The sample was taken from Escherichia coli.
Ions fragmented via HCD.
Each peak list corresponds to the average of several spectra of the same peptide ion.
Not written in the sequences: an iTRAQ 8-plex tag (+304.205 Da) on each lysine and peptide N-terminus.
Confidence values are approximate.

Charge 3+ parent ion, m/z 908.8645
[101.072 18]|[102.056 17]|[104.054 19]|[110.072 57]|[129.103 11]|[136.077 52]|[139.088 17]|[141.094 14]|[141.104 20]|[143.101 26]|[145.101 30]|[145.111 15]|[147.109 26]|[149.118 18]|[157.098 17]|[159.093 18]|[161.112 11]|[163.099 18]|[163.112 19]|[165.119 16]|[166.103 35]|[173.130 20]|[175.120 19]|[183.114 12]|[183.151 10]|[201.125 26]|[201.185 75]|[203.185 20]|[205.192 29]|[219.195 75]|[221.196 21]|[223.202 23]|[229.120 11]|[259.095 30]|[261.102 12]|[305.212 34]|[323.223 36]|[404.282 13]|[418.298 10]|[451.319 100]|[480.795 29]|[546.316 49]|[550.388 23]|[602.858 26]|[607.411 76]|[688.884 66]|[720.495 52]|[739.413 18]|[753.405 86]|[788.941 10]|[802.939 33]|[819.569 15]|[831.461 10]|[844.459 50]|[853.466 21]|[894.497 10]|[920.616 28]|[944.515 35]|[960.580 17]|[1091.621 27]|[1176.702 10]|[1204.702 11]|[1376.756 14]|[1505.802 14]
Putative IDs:
* RVGETLMIGDEVTVTVLGVK, 0.99
Modified residues: only the fixed ones
Molecular formula: C106[13C]14H210N30[15N]2O36S
Theoretical neutral mass: 2723.5717 Da
Intensity explained: 53%
Protein's organism: Escherichia coli
Residues whose order the peaks leave open: R1-L6, G9-D10
Interpreted peaks: 451.319: y(1); 550.388: y(2); 607.411: y(3); 720.495: y(4); 819.569: y(5); 920.616: y(6); 960.580: b(6); 480.795: b(6)^2; 1091.621: b(7); 546.316: b(7)^2; 1204.702: b(8); 602.858: b(8)^2; 1376.756: b(10); 688.884: b(10)^2; 1505.802: b(11); 753.405: b(11)^2; 802.939: b(12)^2; 853.466: b(13)^2; 844.459: b(13)-18^2; 944.515: b(15)-18^2; 1176.702: a(8); 129.103: int(VG-28); 157.098: int(VG); 173.130: int(VT-28); 183.114: int(VT-18); 201.125: int(VT); 229.120: int(EV); 102.056: imm E; 104.054: imm M; 305.212: cleaved tag